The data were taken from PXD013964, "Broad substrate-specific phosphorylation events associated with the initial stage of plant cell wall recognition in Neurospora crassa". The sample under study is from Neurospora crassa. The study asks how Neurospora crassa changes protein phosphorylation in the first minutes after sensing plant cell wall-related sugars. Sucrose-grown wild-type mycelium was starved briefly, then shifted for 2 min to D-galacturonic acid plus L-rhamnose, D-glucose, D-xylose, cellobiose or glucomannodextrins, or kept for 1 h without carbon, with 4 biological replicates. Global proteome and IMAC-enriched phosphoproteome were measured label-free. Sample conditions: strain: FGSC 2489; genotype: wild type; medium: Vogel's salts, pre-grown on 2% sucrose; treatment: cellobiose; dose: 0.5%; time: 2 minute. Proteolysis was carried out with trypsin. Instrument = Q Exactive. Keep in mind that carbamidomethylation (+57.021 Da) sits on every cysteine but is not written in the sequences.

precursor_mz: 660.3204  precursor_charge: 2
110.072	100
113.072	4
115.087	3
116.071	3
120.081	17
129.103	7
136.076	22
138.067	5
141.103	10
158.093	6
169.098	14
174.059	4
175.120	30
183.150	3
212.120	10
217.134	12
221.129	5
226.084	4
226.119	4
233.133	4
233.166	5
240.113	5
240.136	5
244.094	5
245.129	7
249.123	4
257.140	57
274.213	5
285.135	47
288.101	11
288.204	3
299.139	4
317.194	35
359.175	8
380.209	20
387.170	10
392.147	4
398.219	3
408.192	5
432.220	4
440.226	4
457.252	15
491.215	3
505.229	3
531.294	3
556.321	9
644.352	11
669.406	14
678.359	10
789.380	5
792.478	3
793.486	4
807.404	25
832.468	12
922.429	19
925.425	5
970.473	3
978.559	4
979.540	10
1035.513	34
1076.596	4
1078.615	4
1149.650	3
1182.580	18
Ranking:
1) HFIDEFVDAAR (prob. 99%)
Theoretical neutral mass: 1318.6306 Da
Error: -3.3 ppm
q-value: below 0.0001
Protein: Phosphatidylethanolamine N-methyltransferase (chol-1, Q7SAJ6)
Protein positions: 640-650
Protein's organism: Neurospora crassa
Measured neutral mass: 1318.626 Da
Peak annotations:
m/z 110.072: imm(H)
m/z 120.081: imm(F)
m/z 158.093: y(1)-NH3
m/z 175.120: y(1)
m/z 257.140: a(2)
m/z 285.135: b(2)
m/z 317.194: y(3)
m/z 380.209: b(3)-H2O
m/z 392.147: internal DEF
m/z 398.219: b(3)
m/z 432.220: y(4)
m/z 491.215: internal DEFV
m/z 505.229: internal FIDE
m/z 531.294: y(5)
m/z 678.359: y(6)
m/z 807.404: y(7)
m/z 922.429: y(8)
m/z 1035.513: y(9)
m/z 1182.580: y(10)